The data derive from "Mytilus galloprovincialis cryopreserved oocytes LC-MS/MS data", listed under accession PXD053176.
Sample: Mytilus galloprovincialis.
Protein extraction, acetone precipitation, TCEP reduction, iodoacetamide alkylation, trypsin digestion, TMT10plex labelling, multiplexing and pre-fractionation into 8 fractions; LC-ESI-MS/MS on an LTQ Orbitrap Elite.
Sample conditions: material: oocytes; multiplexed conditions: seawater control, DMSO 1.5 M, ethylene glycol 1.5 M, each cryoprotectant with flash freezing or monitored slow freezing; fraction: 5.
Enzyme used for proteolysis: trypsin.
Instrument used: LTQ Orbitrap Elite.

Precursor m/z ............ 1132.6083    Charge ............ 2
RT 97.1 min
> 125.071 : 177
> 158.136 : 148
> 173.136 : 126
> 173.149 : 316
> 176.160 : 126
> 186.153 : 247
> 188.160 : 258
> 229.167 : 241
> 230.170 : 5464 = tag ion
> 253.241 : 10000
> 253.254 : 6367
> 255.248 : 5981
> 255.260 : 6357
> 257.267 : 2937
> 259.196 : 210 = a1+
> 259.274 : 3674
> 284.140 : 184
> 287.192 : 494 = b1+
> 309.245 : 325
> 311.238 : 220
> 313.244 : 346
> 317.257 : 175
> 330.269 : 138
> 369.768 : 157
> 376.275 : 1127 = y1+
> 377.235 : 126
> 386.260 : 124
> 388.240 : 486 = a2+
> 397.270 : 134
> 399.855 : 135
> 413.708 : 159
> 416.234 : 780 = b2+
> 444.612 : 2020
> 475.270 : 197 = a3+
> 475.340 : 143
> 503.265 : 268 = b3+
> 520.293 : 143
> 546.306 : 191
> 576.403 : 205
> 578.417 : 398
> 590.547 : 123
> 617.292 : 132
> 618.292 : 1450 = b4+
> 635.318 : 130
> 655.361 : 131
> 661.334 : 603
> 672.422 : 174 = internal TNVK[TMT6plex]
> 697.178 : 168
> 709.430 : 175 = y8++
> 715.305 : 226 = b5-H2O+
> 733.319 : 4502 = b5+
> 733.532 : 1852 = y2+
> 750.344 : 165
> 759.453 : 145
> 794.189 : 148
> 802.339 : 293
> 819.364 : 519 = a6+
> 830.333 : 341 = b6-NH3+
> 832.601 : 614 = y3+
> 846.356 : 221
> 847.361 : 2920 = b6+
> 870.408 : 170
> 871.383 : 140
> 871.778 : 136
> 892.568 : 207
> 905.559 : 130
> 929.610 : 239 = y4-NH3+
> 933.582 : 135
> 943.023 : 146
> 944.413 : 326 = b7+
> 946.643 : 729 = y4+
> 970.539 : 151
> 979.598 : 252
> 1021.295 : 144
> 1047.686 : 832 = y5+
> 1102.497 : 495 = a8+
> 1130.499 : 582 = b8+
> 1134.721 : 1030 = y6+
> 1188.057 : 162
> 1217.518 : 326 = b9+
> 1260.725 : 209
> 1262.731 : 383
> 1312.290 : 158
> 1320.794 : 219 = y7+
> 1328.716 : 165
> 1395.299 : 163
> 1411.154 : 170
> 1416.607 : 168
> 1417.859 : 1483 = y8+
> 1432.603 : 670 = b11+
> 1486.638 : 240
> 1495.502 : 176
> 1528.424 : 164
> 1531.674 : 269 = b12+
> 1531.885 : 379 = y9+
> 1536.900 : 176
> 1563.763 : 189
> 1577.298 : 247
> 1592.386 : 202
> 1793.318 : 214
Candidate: [TMT6plex]-GESDDNPWSTNVK[TMT6plex]K[TMT6plex]
Confidence: 0.99
Chemical formula: C90[13C]12H161N22[15N]3O32; Theoretical neutral mass: 2263.2053 Da; Explained intensity: 37%; Cleavages seen: 13 of 13; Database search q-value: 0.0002; Species: Mytilus galloprovincialis; Residues the ladder does not order: none